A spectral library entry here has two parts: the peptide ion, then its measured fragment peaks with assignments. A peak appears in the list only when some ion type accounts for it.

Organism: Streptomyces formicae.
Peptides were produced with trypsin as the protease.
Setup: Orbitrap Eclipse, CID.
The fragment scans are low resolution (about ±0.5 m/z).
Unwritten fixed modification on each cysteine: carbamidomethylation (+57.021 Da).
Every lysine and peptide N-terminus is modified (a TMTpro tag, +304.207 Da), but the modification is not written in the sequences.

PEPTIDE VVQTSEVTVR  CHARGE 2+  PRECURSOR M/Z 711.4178
375.2|57 y3
376.3|198 a1
404.3|553 b1
474.3|421 y4
503.4|291 b2
631.5|195 b3
702.5|443 parent-H2O²⁺
732.5|110 b4
791.4|175 y7
819.6|72 b5
919.5|362 y8
920.5|73 y8 13C
930.6|73 b6-H2O
948.6|485 b6
949.5|35 b6 13C
1018.6|999 y9
1019.7|203 y9 13C
1047.6|202 b7
1130.6|73 b8-H2O
1148.7|132 b8
1229.7|153 b9-H2O
1247.7|140 b9
1248.7|43 b9 13C
Match probability: 99%

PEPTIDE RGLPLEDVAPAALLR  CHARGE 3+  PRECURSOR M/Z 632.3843
472.3|103 y4
485.8|163 b6²⁺
543.3|999 y5
592.8|471 b8²⁺
603.4|116 a3
614.4|248 b3-NH3
640.4|512 y6
711.5|285 y7
804.4|140 b13²⁺
810.6|378 y8
861.0|76 b14²⁺
925.5|157 y9
Match probability: 99%

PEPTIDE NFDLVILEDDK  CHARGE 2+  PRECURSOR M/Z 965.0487
451.4|827 y1
566.4|465 y2 or b2
681.4|942 y3 or b3
794.5|457 b4
810.5|435 y4
893.6|832 b5
894.5|190 b5 13C
923.5|718 y5
924.6|256 y5 13C
1006.6|601 b6
1036.6|665 y6
1119.7|352 b7
1135.7|545 y7
1136.6|324 y7 13C
1248.8|999 y8
1335.8|196 a9
1363.8|679 y9
1478.8|556 b10
Match probability: 99%

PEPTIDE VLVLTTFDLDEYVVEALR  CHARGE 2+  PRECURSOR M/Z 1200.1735
376.3|88 a1
404.3|359 b1
517.4|421 b2
616.4|621 b3
729.6|549 b4
730.5|55 b4 13C
812.5|70 b5-H2O
830.6|282 b5
849.5|162 y7
913.6|173 b6-H2O
931.7|71 b6
978.5|594 y8
979.5|167 y8 13C
1060.7|142 b7-H2O
1093.5|212 y9
1206.7|427 y10
1207.6|128 y10 13C
1306.8|110 b9
1321.7|351 y11
1322.6|120 y11 13C
1421.9|340 b10
1422.8|114 b10 13C
1468.7|392 y12
1469.8|159 y12 13C
1550.9|136 b11
1569.8|529 y13
1570.9|252 y13 13C
1670.9|999 y14
1671.8|392 y14 13C
1714.0|57 b12
1784.0|954 y15
1784.9|517 y15 13C
1813.0|105 b13
1883.0|443 y16
1884.0|237 y16 13C
1912.0|64 b14
1996.1|573 y17
1997.1|474 y17 13C
Match probability: 99%

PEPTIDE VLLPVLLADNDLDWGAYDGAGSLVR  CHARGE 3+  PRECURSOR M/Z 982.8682
404.3|154 b1
474.3|130 y4
517.3|200 b2
531.4|413 y5
532.3|135 y5 13C
562.5|202 b8²⁺
630.5|676 b3
631.5|193 b3 13C
659.4|311 y7
734.5|177 b11²⁺
774.5|400 y8
775.4|135 y8 13C
791.5|191 b12²⁺
826.6|318 b5
827.5|155 b5 13C
848.9|218 b13²⁺
919.4|128 y9-H2O
937.5|557 y9
938.4|344 y9 13C
939.6|436 b6
940.6|165 b6 13C
942.0|739 b14²⁺
948.1|137 y18²⁺
970.5|193 b15²⁺
1005.5|143 b16²⁺
1008.6|207 y10
1047.5|133 y11-H2O
1052.8|446 b7
1053.8|361 b7 13C
1065.6|999 y11
1066.5|841 y11 13C
1087.5|235 b17²⁺
1123.8|295 b8
1124.8|218 b8 13C
1173.6|180 b19²⁺
1208.7|160 b20²⁺
1237.6|225 b21²⁺
1251.6|304 y12
1366.7|220 y13
1367.7|177 y13 13C
1387.2|748 b24²⁺
Match probability: 99%